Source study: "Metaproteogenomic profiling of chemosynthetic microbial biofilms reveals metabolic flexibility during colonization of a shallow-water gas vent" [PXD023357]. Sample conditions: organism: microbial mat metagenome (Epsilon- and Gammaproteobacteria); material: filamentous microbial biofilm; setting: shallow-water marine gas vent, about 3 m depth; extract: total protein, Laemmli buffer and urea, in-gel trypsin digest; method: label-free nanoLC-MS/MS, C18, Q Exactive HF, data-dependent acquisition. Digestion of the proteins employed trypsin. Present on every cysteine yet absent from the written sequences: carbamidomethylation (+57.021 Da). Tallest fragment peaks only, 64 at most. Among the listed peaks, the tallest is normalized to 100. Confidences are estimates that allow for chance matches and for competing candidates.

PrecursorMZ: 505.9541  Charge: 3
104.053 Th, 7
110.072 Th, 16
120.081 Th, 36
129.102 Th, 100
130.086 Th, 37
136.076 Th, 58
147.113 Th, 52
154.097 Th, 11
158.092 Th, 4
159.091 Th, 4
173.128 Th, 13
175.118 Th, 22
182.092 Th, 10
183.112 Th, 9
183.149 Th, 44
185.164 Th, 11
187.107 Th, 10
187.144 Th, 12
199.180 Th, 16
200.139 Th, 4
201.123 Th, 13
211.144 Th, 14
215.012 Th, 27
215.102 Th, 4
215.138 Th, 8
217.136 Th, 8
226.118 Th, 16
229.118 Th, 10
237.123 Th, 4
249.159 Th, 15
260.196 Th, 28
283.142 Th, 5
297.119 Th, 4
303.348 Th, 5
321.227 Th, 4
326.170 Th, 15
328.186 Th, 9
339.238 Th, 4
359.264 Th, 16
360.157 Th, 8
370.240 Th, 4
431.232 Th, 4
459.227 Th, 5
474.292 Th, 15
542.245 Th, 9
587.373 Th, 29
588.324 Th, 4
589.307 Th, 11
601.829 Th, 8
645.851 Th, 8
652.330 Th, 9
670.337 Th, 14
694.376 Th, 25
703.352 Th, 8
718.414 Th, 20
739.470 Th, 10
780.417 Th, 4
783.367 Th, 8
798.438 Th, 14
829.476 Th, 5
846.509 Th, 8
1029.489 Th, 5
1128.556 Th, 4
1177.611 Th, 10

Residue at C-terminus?
The residue is lysine (K).

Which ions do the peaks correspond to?
147.113 y1, 260.196 y2, 359.264 y3, 474.292 y4, 587.373 y5, 718.414 y6, 846.509 y7, 1177.611 y10, 589.307 y10++, 645.851 y11++, 694.376 y12++, 339.238 b3, 670.337 b6, 798.438 b7, 129.102 y1-H2O, 130.086 y1-NH3, 829.476 y7-NH3, 321.227 b3-H2O, 652.330 b6-H2O, 780.417 b7-H2O, 326.170 PID internal, 328.186 IDV internal, 360.157 MID internal, 459.227 MIDV internal, 542.245 PIDTD internal, 104.053 imm(M)

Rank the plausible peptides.
KPIDTDKMIDVLK
ID confidence: 99%
Other contenders: none

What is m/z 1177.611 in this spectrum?
You are looking at y10 at m/z 1177.611, which corresponds to the last 10 residues (DTDKMIDVLK), charge 1+.

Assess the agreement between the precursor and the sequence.
From the calculated m/z, 505.9532, an error of +1.7 ppm follows.

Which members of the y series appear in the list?
y1, y2, y3, y4, y5, y6, y7, y10, y11 and y12.